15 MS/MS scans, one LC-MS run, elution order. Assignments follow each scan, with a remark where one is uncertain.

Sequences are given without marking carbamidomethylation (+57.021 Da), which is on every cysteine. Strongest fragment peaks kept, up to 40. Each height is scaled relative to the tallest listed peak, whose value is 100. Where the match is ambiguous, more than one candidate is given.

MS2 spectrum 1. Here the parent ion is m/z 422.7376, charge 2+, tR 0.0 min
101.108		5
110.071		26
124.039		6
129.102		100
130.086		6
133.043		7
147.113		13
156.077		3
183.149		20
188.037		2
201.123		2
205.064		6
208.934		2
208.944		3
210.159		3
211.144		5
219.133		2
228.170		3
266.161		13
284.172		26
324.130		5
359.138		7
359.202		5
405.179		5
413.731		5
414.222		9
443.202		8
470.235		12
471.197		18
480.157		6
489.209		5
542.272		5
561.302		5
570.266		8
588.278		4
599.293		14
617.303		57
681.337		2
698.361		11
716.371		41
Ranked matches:
- KVFGEHK, very strong, 99%
Monoisotopic mass: 843.4603 Da | Measured neutral mass: 843.461 Da | Order not shown by the fragments: G4-E5
Ion assignments:
ion	m/z
a1+	101.108
imm. H	110.071
y1-H2O+	129.102
y1-NH3+	130.086
y1+	147.113
b2-H2O+	210.159
b2-NH3+	211.144
b2+	228.170
y2-H2O+	266.161
y2+	284.172
internal-GEH	324.130
precursor-H2O++	413.731
precursor-NH3++	414.222
y4+	470.235
internal-FGEH	471.197
b5+	561.302
y5-H2O+	599.293
y5+	617.303
b6-NH3+	681.337
b6+	698.361
y6+	716.371

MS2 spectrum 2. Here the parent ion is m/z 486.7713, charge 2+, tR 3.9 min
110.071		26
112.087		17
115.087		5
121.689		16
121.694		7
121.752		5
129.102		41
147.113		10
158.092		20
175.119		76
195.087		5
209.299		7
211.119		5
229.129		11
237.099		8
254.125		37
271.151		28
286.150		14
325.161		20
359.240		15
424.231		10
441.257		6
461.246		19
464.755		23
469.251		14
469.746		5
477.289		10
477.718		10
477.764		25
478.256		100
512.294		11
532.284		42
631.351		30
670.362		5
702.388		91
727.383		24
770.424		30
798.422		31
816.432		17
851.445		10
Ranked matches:
- NRAVAGTGAR, very strong, 99%
Monoisotopic mass: 971.5261 Da | Measured neutral mass: 971.528 Da | Order not shown by the fragments: N1-R2, G6-T7
Ion assignments:
ion	m/z
imm. R-NH3	112.087
y1-NH3+	158.092
y1+	175.119
y2-NH3+	229.129
b2-NH3+	254.125
b2+	271.151
y3-NH3+	286.150
b3-NH3+	325.161
b4-NH3+	424.231
b4+	441.257
y5+	461.246
precursor-H2O++	477.764
precursor-NH3++	478.256
b5+	512.294
y6+	532.284
y7+	631.351
b7+	670.362
y8+	702.388
b8+	727.383
a9+	770.424
b9+	798.422

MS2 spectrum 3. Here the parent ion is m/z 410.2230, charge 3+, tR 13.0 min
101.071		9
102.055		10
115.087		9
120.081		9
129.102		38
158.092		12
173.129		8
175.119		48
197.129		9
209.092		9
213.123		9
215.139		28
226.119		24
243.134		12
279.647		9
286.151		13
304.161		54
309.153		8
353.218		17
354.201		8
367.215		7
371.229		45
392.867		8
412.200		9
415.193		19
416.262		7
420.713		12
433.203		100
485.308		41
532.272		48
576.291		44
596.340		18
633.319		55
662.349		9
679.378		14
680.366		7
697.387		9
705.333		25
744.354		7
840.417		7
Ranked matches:
- KLEPQTVEER, very strong, 99%
Monoisotopic mass: 1227.6459 Da | Measured neutral mass: 1227.647 Da | Order not shown by the fragments: K1-E3, P4-Q5
Ion assignments:
ion	m/z
imm. Q	101.071
imm. E	102.055
y1-NH3+	158.092
y1+	175.119
internal-LE-CO	215.139
internal-PQ	226.119
internal-LE	243.134
y2-H2O+	286.151
y2+	304.161
b3-H2O+	353.218
b3-NH3+	354.201
b3+	371.229
y3-H2O+	415.193
y7-H2O++	420.713
y3+	433.203
y4+	532.272
b5+	596.340
y5+	633.319
b6-H2O+	679.378
b6-NH3+	680.366
b6+	697.387
y6-NH3+	744.354
y7-H2O+	840.417

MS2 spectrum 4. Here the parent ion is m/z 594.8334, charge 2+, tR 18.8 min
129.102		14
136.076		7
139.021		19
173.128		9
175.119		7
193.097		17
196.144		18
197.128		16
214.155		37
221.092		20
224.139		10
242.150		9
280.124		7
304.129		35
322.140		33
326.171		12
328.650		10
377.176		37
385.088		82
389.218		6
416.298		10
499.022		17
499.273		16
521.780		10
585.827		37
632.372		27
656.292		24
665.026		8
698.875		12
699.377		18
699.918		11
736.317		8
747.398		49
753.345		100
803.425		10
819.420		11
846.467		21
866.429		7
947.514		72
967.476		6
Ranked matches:
- QITVDSEIRK, very strong, 99%
Monoisotopic mass: 1187.6510 Da | Measured neutral mass: 1187.652 Da | Order not shown by the fragments: Q1-I2, S6-E7, I8-R9
Ion assignments:
ion	m/z
y1-H2O+	129.102
a2+	214.155
b2-H2O+	224.139
b2+	242.150
b3-NH3+	326.171
y3+	416.298
b9++	521.780
precursor-H2O++	585.827
y5+	632.372
y6+	747.398
y7+	846.467
y8+	947.514
Another precursor seems to contribute: GYTLPPHCSR (2+, m/z 594.29): y1+ 175.119, b2+ 221.092, b3+ 322.140, y5+ 656.292, y6+ 753.345, y7+ 866.429, y8+ 967.476

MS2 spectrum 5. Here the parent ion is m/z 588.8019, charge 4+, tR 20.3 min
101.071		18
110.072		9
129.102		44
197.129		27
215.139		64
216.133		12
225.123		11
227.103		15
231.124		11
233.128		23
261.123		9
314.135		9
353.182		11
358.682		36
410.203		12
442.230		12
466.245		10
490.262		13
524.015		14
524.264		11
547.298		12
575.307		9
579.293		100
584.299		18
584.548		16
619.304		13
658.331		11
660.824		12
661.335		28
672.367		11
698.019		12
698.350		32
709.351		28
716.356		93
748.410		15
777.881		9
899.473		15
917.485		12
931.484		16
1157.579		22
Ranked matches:
- EIQGIEKHPYPESKPEEVSR, strong, 90%
Monoisotopic mass: 2351.1757 Da | Measured neutral mass: 2351.178 Da | Order not shown by the fragments: E1-Q3, G4-K7, P11-E12, S13-K14, E17-R20
Ion assignments:
ion	m/z
imm. Q	101.071
imm. H	110.072
a2+	215.139
internal-SK	216.133
b2-H2O+	225.123
internal-PE	227.103
internal-PY-CO	233.128
internal-PY	261.123
internal-PES	314.135
b3-H2O+	353.182
y6++	358.682
b4-H2O+	410.203
internal-PESK	442.230
y8++	466.245
y4+	490.262
y10++	579.293
precursor-H2O++++	584.299
precursor-NH3++++	584.548
y5+	619.304
y11++	660.824
y17+++	661.335
y6-H2O+	698.350
y12++	709.351
y6+	716.356
y13++	777.881
b8-H2O+	917.485
y8+	931.484
y10+	1157.579

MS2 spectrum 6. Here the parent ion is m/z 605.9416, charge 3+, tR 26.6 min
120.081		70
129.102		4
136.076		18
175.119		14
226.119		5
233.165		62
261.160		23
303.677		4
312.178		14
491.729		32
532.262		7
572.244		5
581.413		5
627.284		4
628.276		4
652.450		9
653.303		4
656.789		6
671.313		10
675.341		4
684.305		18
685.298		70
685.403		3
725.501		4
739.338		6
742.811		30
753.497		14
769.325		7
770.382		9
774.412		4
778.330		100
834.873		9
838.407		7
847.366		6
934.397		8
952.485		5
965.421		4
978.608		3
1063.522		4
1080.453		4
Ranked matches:
- FLADGGSADTCDQFRR, very strong, 99%
Monoisotopic mass: 1814.8006 Da | Measured neutral mass: 1814.803 Da | Order not shown by the fragments: S7-D9, T10-D12, Q13-R15
Ion assignments:
ion	m/z
imm. F	120.081
y1+	175.119
a2+	233.165
b2+	261.160
y4++	303.677
y7++	491.729
y10++	628.276
y11++	656.789
y12++	685.298
y13++	742.811
y14-H2O++	769.325
y14++	778.330
y15++	834.873
y7-NH3+	965.421
y8-NH3+	1080.453
Another precursor seems to contribute: EAYHAVVLSYGAEDHR (3+, m/z 606.29): y2+ 312.178, b5+ 572.244, y5+ 627.284, b6+ 671.313, y6+ 684.305, b7+ 770.382, y7+ 847.366, y8+ 934.397

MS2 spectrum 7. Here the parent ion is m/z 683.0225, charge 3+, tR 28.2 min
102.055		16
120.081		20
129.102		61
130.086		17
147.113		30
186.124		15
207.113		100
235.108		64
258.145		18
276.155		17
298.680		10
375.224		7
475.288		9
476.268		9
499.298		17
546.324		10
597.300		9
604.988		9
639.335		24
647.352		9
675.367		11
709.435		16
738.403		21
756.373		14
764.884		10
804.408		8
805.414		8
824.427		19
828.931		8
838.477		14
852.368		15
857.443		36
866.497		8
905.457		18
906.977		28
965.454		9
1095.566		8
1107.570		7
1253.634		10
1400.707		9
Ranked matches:
- SFVGKQFSANDKVYTVEK, very strong, 99%
Monoisotopic mass: 2046.0422 Da | Measured neutral mass: 2046.046 Da | Order not shown by the fragments: S1-F2, S8-A9, N10-D11
Ion assignments:
ion	m/z
imm. E	102.055
imm. F	120.081
y1-H2O+	129.102
y1-NH3+	130.086
y1+	147.113
internal-GK	186.124
a2+	207.113
b2+	235.108
y2-H2O+	258.145
y2+	276.155
y3+	375.224
y4+	476.268
y16+++	604.988
y5+	639.335
b6+	647.352
y6+	738.403
y13-NH3++	756.373
y13++	764.884
y14++	828.931
y15++	857.443
y7+	866.497
y16++	906.977
y9+	1095.566
y11+	1253.634
y12+	1400.707
Another precursor seems to contribute: LRDPDINPCLSESDASTR (3+, m/z 682.66): b5+ 597.300, b7+ 824.427, y8+ 852.368, y9+ 965.454

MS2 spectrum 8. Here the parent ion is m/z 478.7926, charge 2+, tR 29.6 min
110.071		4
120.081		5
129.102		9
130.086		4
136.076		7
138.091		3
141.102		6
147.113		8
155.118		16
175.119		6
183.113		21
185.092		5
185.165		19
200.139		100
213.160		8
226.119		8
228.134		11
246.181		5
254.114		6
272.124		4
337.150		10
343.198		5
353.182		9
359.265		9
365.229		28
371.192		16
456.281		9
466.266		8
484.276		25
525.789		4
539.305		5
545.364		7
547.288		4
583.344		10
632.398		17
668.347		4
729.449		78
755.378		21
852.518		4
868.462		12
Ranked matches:
- NLPSSVLVK, very strong, 99%
Monoisotopic mass: 955.5702 Da | Measured neutral mass: 955.571 Da | Order not shown by the fragments: N1-L2, S5-V6
Ion assignments:
ion	m/z
y1-H2O+	129.102
y1-NH3+	130.086
y1+	147.113
internal-PS	185.092
a2+	200.139
b2+	228.134
y2+	246.181
internal-PSS-H2O	254.114
internal-PSS	272.124
y3+	359.265
y7++	365.229
internal-PSSV	371.192
internal-PSSVL	484.276
y5+	545.364
internal-PSSVLV	583.344
y6+	632.398
y7+	729.449
Another precursor seems to contribute: LVEPQISELNHR (3+, m/z 478.93): y1+ 175.119, b2+ 213.160, y4+ 539.305, y5+ 668.347, y6+ 755.378, y7+ 868.462

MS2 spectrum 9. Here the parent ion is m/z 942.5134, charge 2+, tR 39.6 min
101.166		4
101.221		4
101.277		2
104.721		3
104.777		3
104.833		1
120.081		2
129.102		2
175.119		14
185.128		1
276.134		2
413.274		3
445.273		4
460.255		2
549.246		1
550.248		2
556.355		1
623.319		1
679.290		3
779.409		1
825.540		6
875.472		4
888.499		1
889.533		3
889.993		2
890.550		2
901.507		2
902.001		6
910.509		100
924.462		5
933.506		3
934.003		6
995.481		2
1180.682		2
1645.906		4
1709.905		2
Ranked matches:
- IAFQYGVTDLRGM[Oxidation]LKR, strong, 90%
Monoisotopic mass: 1883.0087 Da | Measured neutral mass: 1883.012 Da | Order not shown by the fragments: I1-A2, F3-Q4, G6-V7, T8-D9, L10-K15
Ion assignments:
ion	m/z
imm. F	120.081
y1+	175.119
b2+	185.128
b4+	460.255
y5-CH4SO+	556.355
b5+	623.319
b7+	779.409
y7-CH4SO+	825.540
y7+	889.533
precursor-CH4SO++	910.509
precursor-H2O++	933.506
precursor-NH3++	934.003
b9+	995.481
b15-CH4SO+	1645.906
b15+	1709.905

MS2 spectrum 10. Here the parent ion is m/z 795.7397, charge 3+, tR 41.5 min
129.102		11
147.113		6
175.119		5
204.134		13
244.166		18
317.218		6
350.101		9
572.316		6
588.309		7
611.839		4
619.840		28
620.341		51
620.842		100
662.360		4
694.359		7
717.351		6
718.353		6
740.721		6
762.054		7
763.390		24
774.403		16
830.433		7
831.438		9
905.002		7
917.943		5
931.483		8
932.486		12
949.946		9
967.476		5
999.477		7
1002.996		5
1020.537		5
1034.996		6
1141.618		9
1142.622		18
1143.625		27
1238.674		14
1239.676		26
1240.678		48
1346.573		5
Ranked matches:
- TPM[Oxidation]CAHCNQVIRGPFLVALGK, strong, 90%
Monoisotopic mass: 2384.1915 Da | Measured neutral mass: 2384.197 Da | Order not shown by the fragments: P2-M3, C4-A5, H6-L16
Ion assignments:
ion	m/z
y1-H2O+	129.102
y1+	147.113
y2+	204.134
y5++	244.166
y3+	317.218
y20+++	762.054
precursor-CH4SO+++	774.403
y16++	905.002
b16++	949.946
b17++	999.477
y18++	1020.537
b18++	1034.996

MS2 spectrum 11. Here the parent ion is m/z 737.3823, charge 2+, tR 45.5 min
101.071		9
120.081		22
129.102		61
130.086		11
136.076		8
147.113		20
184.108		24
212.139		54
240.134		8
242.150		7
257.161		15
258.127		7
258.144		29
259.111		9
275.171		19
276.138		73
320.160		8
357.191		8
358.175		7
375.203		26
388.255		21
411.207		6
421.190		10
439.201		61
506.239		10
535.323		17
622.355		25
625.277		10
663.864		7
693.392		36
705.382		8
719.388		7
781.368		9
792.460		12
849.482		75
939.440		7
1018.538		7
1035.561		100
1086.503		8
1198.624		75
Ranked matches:
- M[Oxidation]KYWGVASFLQK, very strong, 99%
Monoisotopic mass: 1472.7486 Da | Measured neutral mass: 1472.750 Da | Order not shown by the fragments: none
Ion assignments:
ion	m/z
imm. Q	101.071
imm. F	120.081
y1-H2O+	129.102
y1-NH3+	130.086
imm. Y	136.076
y1+	147.113
b2-CH4SO+	212.139
internal-LQ	242.150
y2-H2O+	257.161
b2-H2O+	258.127
y2-NH3+	258.144
b2-NH3+	259.111
y2+	275.171
b2+	276.138
b3-CH4SO+	375.203
y3+	388.255
a3+	411.207
b3-H2O+	421.190
b3+	439.201
internal-YWGV	506.239
y4+	535.323
y5+	622.355
b4+	625.277
y11++	663.864
y6+	693.392
precursor-CH4SO++	705.382
b6+	781.368
y7+	792.460
y8+	849.482
b8+	939.440
y9-NH3+	1018.538
y9+	1035.561
b9+	1086.503
y10+	1198.624

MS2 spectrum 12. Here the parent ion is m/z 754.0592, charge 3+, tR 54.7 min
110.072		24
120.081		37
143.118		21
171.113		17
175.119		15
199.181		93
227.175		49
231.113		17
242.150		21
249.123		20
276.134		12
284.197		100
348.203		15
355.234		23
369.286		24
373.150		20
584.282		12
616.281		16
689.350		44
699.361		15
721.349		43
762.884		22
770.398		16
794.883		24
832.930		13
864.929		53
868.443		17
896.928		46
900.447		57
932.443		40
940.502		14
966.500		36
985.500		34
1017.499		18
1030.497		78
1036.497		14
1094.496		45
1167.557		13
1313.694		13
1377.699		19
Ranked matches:
- LLGLAGFFPLHPM[Oxidation]M[Oxidation]ITNAER, strong, 90%
Monoisotopic mass: 2259.1544 Da | Measured neutral mass: 2259.156 Da | Order not shown by the fragments: G6-F7, P9-L10, P12-E19
Ion assignments:
ion	m/z
imm. H	110.072
imm. F	120.081
internal-LG-CO	143.118
internal-LG	171.113
y1+	175.119
a2+	199.181
b2+	227.175
internal-GLA	242.150
internal-AGF	276.134
b3+	284.197
internal-PLH	348.203
internal-LGLA	355.234
y10-CH4SO++	584.282
y10++	616.281
y12-CH4SO++	689.350
y12++	721.349
y13-CH4SO++	762.884
b14-H2O++	770.398
y13++	794.883
y15-CH4SO++	864.929
y15++	896.928
y16-CH4SO++	900.447
y16++	932.443
y18-CH4SO++	985.500
y18++	1017.499
y9-CH4SO+	1030.497
y9+	1094.496
y10-CH4SO+	1167.557
y12-CH4SO+	1377.699

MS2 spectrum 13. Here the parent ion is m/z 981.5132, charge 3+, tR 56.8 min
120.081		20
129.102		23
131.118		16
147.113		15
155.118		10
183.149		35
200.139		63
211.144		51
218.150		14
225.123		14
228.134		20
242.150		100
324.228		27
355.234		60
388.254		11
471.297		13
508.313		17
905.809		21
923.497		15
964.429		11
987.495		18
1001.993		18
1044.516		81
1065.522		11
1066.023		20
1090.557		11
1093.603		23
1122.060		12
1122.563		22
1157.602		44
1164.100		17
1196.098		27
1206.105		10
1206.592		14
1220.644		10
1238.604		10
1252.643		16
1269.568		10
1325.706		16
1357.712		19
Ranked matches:
- IQLINNMLDKVNEM[Oxidation]IIGGGM[Oxidation]AFTFLK, moderate, 75%
- IQLINNM[Oxidation]LDKVNEMIIGGGM[Oxidation]AFTFLK, very weak, 15%
Measured neutral mass: 2941.518 Da
Ion assignments (top candidate):
ion	m/z
imm. F	120.081
y1-H2O+	129.102
y1+	147.113
internal-IN-CO	200.139
b2-NH3+	225.123
internal-IN	228.134
b2+	242.150
b3+	355.234
y4+	508.313
b8-NH3+	923.497
y9+	987.495
y18++	1001.993
y10+	1044.516
y11-CH4SO+	1093.603
y11+	1157.602

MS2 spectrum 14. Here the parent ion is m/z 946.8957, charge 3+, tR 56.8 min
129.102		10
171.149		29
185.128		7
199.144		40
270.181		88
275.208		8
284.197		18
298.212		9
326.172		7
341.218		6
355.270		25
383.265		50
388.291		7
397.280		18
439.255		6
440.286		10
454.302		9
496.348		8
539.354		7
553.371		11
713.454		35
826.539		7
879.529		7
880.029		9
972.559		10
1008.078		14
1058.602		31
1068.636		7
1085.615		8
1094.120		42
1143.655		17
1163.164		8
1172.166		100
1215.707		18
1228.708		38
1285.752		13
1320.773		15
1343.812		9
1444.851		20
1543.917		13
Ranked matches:
- VVALIGVATAADTLVTKFNQLPVELKK, very strong, 99%
Monoisotopic mass: 2837.6630 Da | Measured neutral mass: 2837.665 Da | Order not shown by the fragments: A11-D12, T13-L14, N19-Q20, P22-E24
Ion assignments:
ion	m/z
y1-H2O+	129.102
a2+	171.149
internal-AL	185.128
b2+	199.144
b3+	270.181
y2+	275.208
internal-VAL	284.197
internal-ALI	298.212
internal-PVE	326.172
internal-IGVA	341.218
a4+	355.270
b4+	383.265
y3+	388.291
internal-VALI	397.280
internal-LPVE	439.255
b5+	496.348
b6+	553.371
y6+	713.454
y7+	826.539
y15++	879.529
y15++ M+1	880.029
y17++	972.559
y18++	1008.078
y19++	1058.602
y9+	1068.636
y20-NH3++	1085.615
y20++	1094.120
y21++	1143.655
y22-H2O++	1163.164
y22++	1172.166
y10+	1215.707
y23++	1228.708
y25++	1320.773
y11+	1343.812
y12+	1444.851
y13+	1543.917

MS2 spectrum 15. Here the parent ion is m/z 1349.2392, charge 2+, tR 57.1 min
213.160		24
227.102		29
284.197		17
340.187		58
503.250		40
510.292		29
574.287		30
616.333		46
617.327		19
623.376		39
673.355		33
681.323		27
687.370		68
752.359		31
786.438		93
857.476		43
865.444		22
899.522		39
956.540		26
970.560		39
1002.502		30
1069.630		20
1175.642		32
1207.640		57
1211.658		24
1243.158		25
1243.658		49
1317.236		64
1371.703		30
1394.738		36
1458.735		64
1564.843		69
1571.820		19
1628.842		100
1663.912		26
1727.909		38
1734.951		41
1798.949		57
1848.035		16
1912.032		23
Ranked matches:
- IVAPELYIAVGISGAIQHLAGM[Oxidation]KDSK, very strong, 99%
Monoisotopic mass: 2696.4571 Da | Measured neutral mass: 2696.464 Da | Order not shown by the fragments: I1-V2, P4-E5, G14-Q17, G21-K26
Ion assignments:
ion	m/z
b2+	213.160
internal-PE	227.102
b3+	284.197
internal-PEL	340.187
internal-PELY	503.250
b5+	510.292
internal-PELYI	616.333
y6-CH4SO+	617.327
b6+	623.376
y6+	681.323
internal-PELYIA	687.370
y7+	752.359
b7+	786.438
y8+	865.444
b8+	899.522
b9+	970.560
y9+	1002.502
b10+	1069.630
y23-CH4SO++	1175.642
y23++	1207.640
y24++	1243.158
y24++ M+1	1243.658
precursor-CH4SO++	1317.236
y13+	1371.703
y14-CH4SO+	1394.738
y14+	1458.735
y16-CH4SO+	1564.843
y15+	1571.820
y16+	1628.842
y17-CH4SO+	1663.912
y17+	1727.909
y18-CH4SO+	1734.951
y18+	1798.949
y19-CH4SO+	1848.035
y19+	1912.032

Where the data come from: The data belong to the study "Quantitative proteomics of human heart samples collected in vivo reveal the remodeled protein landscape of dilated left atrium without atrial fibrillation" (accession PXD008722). The sample under study is from Homo sapiens. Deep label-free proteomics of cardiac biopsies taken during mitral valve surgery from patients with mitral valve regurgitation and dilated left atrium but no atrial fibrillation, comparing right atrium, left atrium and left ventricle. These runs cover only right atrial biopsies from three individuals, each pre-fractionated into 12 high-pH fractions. Sample conditions: material: right atrium biopsy; clinical group: mitral valve regurgitation; fraction: 7. Proteins were digested with trypsin. The instrument in this experiment was Q Exactive; ions were fragmented by HCD.